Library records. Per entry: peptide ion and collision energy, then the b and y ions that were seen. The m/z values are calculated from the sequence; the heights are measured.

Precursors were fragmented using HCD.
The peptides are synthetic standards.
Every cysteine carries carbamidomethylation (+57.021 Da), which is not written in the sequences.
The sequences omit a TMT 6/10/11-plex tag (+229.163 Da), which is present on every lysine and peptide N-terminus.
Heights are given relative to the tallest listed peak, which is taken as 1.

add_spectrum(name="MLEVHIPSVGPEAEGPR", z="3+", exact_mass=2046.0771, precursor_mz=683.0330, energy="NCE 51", peak_list={175.119: (0.07, "y1"), 272.172: (0.03, "y2"), 329.193: (0.14, "y3"), 361.211: (0.40, "b1"), 458.236: (0.01, "y4"), 474.295: (0.35, "b2"), 529.273: (0.06, "y5"), 603.337: (1.00, "b3"), 658.315: (0.01, "y6"), 702.406: (0.16, "b4"), 755.368: (0.02, "y7"), 812.390: (0.03, "y8"), 911.458: (0.01, "y9"), 998.490: (0.02, "y10"), 1095.543: (0.02, "y11")})

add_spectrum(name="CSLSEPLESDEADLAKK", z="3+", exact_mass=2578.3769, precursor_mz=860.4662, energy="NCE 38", peak_list={367.270: (0.07, "y2^2"), 376.276: (0.47, "y1"), 390.201: (0.37, "b1"), 402.789: (0.11, "y3^2"), 459.331: (0.94, "y4^2"), 477.233: (0.34, "b2"), 516.845: (0.12, "y5^2"), 552.363: (0.20, "y6^2"), 590.317: (0.37, "b3"), 616.884: (0.35, "y7^2"), 674.398: (0.04, "y8^2"), 677.349: (0.38, "b4"), 717.914: (0.16, "y9^2"), 733.534: (0.23, "y2"), 782.435: (0.07, "y10^2"), 804.571: (0.20, "y3"), 806.392: (1.00, "b5"), 838.977: (0.02, "y11^2"), 887.504: (0.35, "y12^2"), 903.444: (0.08, "b6"), 917.655: (0.17, "y4"), 952.025: (0.03, "y13^2"), 995.541: (0.08, "y14^2"), 1016.528: (0.10, "b7"), 1032.682: (0.13, "y5"), 1095.599: (0.05, "y16^2"), 1102.562: (0.03, "b16^2"), 1145.571: (0.09, "b8"), 1232.761: (0.03, "y7"), 1434.820: (0.04, "y9"), 1563.863: (0.05, "y10"), 1662.737: (0.03, "b13"), 1774.000: (0.02, "y12")})

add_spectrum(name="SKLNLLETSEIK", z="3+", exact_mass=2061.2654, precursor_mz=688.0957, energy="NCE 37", peak_list={317.202: (0.07, "b1"), 337.734: (0.10, "b2^2"), 376.276: (0.56, "y1"), 394.276: (0.09, "b3^2"), 451.297: (1.00, "b4^2"), 489.360: (0.42, "y2"), 507.839: (0.77, "b5^2"), 564.381: (0.63, "b6^2"), 618.402: (0.21, "y3"), 628.903: (0.69, "b7^2"), 674.460: (0.04, "b2"), 679.426: (0.26, "b8^2"), 705.434: (0.41, "y4"), 722.942: (0.10, "b9^2"), 787.464: (0.18, "b10^2"), 806.482: (0.47, "y5"), 844.006: (0.05, "b11^2"), 873.542: (0.04, "y11^2"), 901.587: (0.17, "b4"), 935.525: (0.41, "y6"), 1014.671: (0.12, "b5"), 1048.609: (0.20, "y7"), 1127.755: (0.06, "b6"), 1161.693: (0.05, "y8"), 1256.798: (0.06, "b7"), 1275.736: (0.04, "y9"), 1357.846: (0.02, "b8"), 1573.920: (0.04, "b10")})

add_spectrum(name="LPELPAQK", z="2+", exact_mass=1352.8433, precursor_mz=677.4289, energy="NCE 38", peak_list={336.716: (0.06, "y4^2"), 343.254: (1.00, "b1"), 376.276: (0.27, "y1"), 393.258: (0.03, "y5^2"), 440.307: (0.03, "b2"), 504.334: (0.19, "y2"), 506.305: (0.02, "y7^2"), 569.350: (0.30, "b3"), 575.371: (0.09, "y3"), 672.424: (0.96, "y4"), 682.434: (0.17, "b4"), 785.508: (0.15, "y5"), 850.524: (0.02, "b6"), 914.551: (0.03, "y6"), 978.582: (0.01, "b7"), 1011.604: (0.43, "y7")})

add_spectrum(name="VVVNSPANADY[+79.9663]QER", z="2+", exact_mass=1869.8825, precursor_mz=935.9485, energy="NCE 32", peak_list={175.119: (0.53, "y1"), 304.162: (0.07, "y2"), 329.239: (1.00, "b1"), 428.307: (0.85, "b2"), 432.220: (0.07, "y3"), 527.375: (0.51, "b3"), 641.418: (0.48, "b4"), 675.250: (0.48, "y4"), 728.450: (0.45, "b5"), 790.277: (0.07, "y5"), 825.503: (0.03, "b6"), 861.314: (0.06, "y6"), 975.357: (0.07, "y7"), 1010.583: (0.07, "b8"), 1046.394: (0.05, "y8"), 1081.620: (0.07, "b9"), 1143.447: (0.33, "y9"), 1196.647: (0.17, "b10"), 1230.479: (0.14, "y10"), 1344.522: (0.21, "y11"), 1443.590: (0.19, "y12"), 1542.658: (0.17, "y13"), 1696.778: (0.07, "b13")})

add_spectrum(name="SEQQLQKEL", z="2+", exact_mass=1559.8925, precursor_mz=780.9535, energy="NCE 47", peak_list={317.202: (0.71, "b1"), 446.245: (1.00, "b2"), 574.303: (0.92, "b3"), 618.402: (0.28, "y3"), 702.362: (0.99, "b4"), 746.461: (0.19, "y4"), 815.446: (0.32, "b5"), 859.545: (0.09, "y5"), 943.505: (0.20, "b6"), 987.604: (0.03, "y6")})

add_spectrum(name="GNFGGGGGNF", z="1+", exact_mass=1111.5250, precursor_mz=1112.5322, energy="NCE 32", peak_list={287.192: (0.27, "b1"), 401.235: (0.94, "b2"), 451.194: (0.02, "y5"), 548.303: (0.85, "b3"), 565.237: (0.05, "y7"), 605.324: (0.77, "b4"), 662.346: (0.60, "b5"), 712.305: (0.05, "y8"), 719.367: (0.62, "b6"), 776.389: (0.57, "b7"), 833.410: (0.49, "b8"), 947.453: (1.00, "b9")})

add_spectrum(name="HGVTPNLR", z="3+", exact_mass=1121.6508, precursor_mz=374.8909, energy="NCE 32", peak_list={175.119: (0.28, "y1"), 184.118: (0.33, "b1^2"), 212.629: (0.25, "b2^2"), 250.153: (0.25, "y4^2"), 262.163: (0.08, "b3^2"), 288.203: (0.07, "y2"), 300.677: (0.02, "y5^2"), 312.687: (0.03, "b4^2"), 367.229: (0.17, "b1"), 402.246: (0.23, "y3"), 424.251: (0.76, "b2"), 499.299: (1.00, "y4"), 523.319: (0.27, "b3"), 600.346: (0.21, "y5"), 624.367: (0.04, "b4"), 699.415: (0.02, "y6")})

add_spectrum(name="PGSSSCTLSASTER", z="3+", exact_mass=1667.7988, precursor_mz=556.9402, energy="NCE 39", peak_list={175.119: (0.38, "y1"), 304.162: (0.03, "y2"), 405.209: (0.05, "y3"), 471.276: (0.04, "b3"), 492.241: (0.24, "y4"), 563.278: (0.28, "y5"), 645.341: (0.07, "b5"), 650.310: (1.00, "y6"), 763.394: (0.26, "y7"), 805.371: (0.06, "b6"), 864.442: (0.16, "y8"), 906.419: (0.08, "b7")})

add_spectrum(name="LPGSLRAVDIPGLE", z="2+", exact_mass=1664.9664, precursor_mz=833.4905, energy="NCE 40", peak_list={148.060: (0.07, "y1"), 261.145: (0.09, "y2"), 318.166: (0.02, "y3"), 343.254: (0.66, "b1"), 415.219: (0.24, "y4"), 462.795: (0.02, "b7^2"), 497.328: (0.02, "b3"), 512.329: (0.03, "b8^2"), 528.303: (0.02, "y5"), 569.843: (1.00, "b9^2"), 584.361: (0.07, "b4"), 626.385: (0.04, "b10^2"), 674.911: (0.02, "b11^2"), 697.445: (0.04, "b5"), 703.422: (0.07, "b12^2"), 759.964: (0.02, "b13^2"), 1082.620: (0.01, "y10"), 1138.678: (0.18, "b9"), 1226.674: (0.02, "y12"), 1251.762: (0.01, "b10"), 1323.727: (0.24, "y13")})

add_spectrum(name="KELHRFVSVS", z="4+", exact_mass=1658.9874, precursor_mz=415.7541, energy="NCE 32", peak_list={106.050: (0.36, "y1"), 205.118: (0.01, "y2"), 294.218: (0.05, "b1^2"), 358.739: (0.15, "b2^2"), 374.910: (0.15, "b5^3"), 415.281: (0.19, "b3^2"), 423.933: (0.13, "b6^3"), 456.955: (0.26, "b7^3"), 483.810: (0.04, "b4^2"), 485.966: (1.00, "b8^3"), 518.989: (0.07, "b9^3"), 561.861: (0.02, "b5^2"), 635.395: (0.02, "b6^2"), 684.929: (0.05, "b7^2"), 728.445: (0.11, "b8^2")})